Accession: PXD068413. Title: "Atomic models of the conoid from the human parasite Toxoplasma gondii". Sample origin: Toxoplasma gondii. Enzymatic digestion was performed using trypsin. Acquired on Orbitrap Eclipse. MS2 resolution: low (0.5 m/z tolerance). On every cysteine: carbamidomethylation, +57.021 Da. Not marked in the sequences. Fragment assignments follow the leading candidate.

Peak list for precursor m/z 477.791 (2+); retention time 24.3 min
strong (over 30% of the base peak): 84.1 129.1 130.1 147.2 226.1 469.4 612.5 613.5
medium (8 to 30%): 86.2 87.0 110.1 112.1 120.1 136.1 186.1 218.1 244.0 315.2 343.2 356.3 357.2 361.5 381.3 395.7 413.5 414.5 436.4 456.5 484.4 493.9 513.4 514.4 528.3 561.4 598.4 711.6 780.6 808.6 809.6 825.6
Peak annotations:
* 612.5 = y5
* 226.1 = b2-H2O
* 613.5 = y5 13C
* 130.1 = b1
* 147.2 = y1
* 129.1 = y1-H2O
* 513.4 = y4
* 86.2 = immonium L/I
* 711.6 = y6
* 413.5 = y7²⁺
* 244.0 = b2
* 343.2 = b3
* 315.2 = a3
* 357.2 = y3
* 598.4 = b5
* 808.6 = b7 or y7-NH3
* 356.3 = y6²⁺
* 514.4 = y4 13C
* 825.6 = y7
Peptide: (ac)-SNVVRPIK (prob. 0.99)
Modifications: acetylation on the N-terminus
Elemental formula: C42H75N13O12
Calculated mass: 953.5658 Da
Cleavages seen: 6 of 7
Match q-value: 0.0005
Species: Toxoplasma gondii
Residues the ladder does not order: P6-I7